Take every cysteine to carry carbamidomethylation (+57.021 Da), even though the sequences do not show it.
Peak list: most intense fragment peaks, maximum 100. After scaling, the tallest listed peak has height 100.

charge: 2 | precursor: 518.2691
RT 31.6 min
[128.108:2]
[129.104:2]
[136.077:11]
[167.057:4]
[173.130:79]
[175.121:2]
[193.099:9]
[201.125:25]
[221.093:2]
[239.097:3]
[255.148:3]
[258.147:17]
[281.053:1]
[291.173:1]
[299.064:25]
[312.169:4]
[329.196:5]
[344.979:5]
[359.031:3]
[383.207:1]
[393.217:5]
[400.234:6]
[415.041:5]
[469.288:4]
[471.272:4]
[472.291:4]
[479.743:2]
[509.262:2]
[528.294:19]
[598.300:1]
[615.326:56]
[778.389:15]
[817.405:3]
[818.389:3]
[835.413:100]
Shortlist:
- SLGYSGAAGPR (prob. 0.99)
Mods: none
Molecular formula: C44H70N14O15
Monoisotopic mass: 1034.5145 Da
Explained intensity: 85%
Bond coverage: 8 of 10
Protein: Ubiquitin-like protein 7 (UBL7, Q96S82)
Residues: 255-265
Precursor neutral mass: 1034.524 Da
Peak annotations:
mz,ion
175.121,y1
329.196,y3
400.234,y4
471.272,y5
528.294,y6
615.326,y7
778.389,y8
835.413,y9
201.125,b2
258.147,b3
255.148,y2-NH3
312.169,y3-NH3
383.207,y4-NH3
598.300,y7-NH3
817.405,y9-H2O
818.389,y9-NH3
173.130,a2
509.262,p-H2O++
193.099,GY-CO internal
221.093,GY internal
136.077,imm. Y

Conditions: The biological source of the sample is Homo sapiens. Frag. method: HCD.